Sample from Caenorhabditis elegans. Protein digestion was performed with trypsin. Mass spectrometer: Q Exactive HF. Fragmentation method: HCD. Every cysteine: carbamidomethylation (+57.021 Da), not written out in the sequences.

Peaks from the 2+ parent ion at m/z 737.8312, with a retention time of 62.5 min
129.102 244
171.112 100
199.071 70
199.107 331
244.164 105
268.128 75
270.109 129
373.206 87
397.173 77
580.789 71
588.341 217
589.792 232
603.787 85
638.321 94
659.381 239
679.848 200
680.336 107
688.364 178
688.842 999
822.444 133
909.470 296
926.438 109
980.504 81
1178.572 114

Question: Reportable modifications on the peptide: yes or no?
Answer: Yes. On the peptide: phosphorylation on S3.

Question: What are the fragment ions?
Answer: 244.16 -> y2; 588.34 -> y5; 659.38 -> y6; 822.44 -> y7; 909.47 -> y8; 980.50 -> y9; 199.11 -> b2; 129.10 -> y1-18; 1178.57 -> y11-98; 589.79 -> y11-98(2+); 638.32 -> y12-98(2+); 268.13 -> b3-98; 397.17 -> b4-98; 171.11 -> a2; 688.84 -> p-98(2+)

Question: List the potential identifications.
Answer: TPS(+79.97)EASYASTRPK (high)

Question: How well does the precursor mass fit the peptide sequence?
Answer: Taking 737.8323 as the calculated m/z, the error equals -1.5 ppm.